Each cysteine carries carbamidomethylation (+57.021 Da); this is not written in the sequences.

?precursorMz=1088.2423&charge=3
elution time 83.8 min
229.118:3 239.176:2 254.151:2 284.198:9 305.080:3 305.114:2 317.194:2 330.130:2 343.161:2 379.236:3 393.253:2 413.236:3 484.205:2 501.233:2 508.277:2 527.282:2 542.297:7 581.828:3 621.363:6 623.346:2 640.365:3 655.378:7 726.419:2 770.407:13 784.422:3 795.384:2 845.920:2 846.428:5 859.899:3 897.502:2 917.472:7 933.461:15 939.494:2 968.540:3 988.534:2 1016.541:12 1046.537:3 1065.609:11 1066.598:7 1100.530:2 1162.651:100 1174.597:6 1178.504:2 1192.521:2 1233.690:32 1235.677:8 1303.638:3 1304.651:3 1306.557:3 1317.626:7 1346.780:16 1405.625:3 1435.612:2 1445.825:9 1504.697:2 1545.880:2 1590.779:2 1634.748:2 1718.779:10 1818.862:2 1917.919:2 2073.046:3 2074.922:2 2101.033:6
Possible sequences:
- AIVENLNNAQLDSNAEVVIAPPALYLDFVK plus a sodium ion in place of a proton (+21.982 Da), site not determined, strong, 90%
Source protein: Triosephosphate isomerase (SMACR_02004, A0A8S8ZJU5)
Position in protein: 22-51
Measured neutral mass: 3261.705 Da
Peak identities: 393.253 [y3] | 508.277 [y4] | 621.363 [y5] | 784.422 [y6] | 897.502 [y7] | 968.540 [y8] | 1065.609 [y9] | 1162.651 [y10] | 581.828 [y10(2+)] | 1233.690 [y11] | 1346.780 [y12] | 1445.825 [y13] | 284.198 [b3] | 413.236 [b4] | 527.282 [b5] | 640.365 [b6] | 939.494 [b9] | 1317.626 [b12] | 1718.779 [b16] | 2101.033 [b20] | 1303.638 [y24-NH3(2+)] | 623.346 [b6-NH3] | 2073.046 [a20] | 229.118 [int(VE)] | 343.161 [int(VEN)] | 379.236 [int(IAPP)] | 542.297 [int(PPALY)] | 655.378 [int(PPALYL)]

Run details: The biological source of the sample is Sordaria macrospora. Experimental condition: genotype: wild type; medium: SWG medium. Digestion of the proteins employed trypsin. Acquisition: HCD on Q Exactive HF.